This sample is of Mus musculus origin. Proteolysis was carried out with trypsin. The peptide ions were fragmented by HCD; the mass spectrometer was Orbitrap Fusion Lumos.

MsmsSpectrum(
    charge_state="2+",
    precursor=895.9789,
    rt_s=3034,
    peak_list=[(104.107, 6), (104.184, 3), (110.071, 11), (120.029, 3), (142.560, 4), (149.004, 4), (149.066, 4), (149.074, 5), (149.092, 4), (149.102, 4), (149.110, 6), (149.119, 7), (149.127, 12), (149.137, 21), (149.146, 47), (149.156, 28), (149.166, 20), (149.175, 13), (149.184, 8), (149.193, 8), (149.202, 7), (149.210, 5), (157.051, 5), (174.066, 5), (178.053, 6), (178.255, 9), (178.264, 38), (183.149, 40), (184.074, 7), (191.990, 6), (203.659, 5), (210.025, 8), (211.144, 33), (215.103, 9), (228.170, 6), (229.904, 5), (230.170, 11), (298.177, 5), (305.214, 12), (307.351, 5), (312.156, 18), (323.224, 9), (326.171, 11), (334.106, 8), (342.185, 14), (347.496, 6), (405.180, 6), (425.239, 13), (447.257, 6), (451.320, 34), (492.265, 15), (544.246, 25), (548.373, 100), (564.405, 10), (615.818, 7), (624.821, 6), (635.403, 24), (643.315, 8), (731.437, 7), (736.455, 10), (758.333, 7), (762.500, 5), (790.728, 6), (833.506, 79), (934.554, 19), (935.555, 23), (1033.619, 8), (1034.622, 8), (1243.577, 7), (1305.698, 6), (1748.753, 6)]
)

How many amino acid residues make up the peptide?
Length: 14 residues.

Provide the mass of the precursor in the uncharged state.
A neutral mass of 1789.943 Da follows from (m/z − 1.00728) × 2.

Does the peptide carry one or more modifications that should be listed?
Yes. What should be reported: a TMTpro tag on K14.

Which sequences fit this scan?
{"VDPIMSDVTPTSPK(+304.21)": "99%"}

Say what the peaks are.
b2 215.10
int. VTP 298.18
tag ion 305.21
b3 312.16
int. DPI 326.17
int. MSD 334.11
int. PIM 342.19
b4 425.24
y1 451.32
int. PIMSD 544.25
y2 548.37
y3 635.40
b6 643.32
y4 736.46
b7 758.33
y5 833.51
y6 934.55
y7 1033.62
y7 M+1 1034.62
b12 1243.58

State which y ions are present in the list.
y1, y2, y3, y4, y5, y6 and y7.

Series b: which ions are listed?
b2, b3, b4, b6, b7 and b12.

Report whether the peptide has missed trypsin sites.
No.

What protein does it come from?
Nascent polypeptide-associated complex subunit alpha, muscle-specific form (Naca, P70670), residues 811 to 824.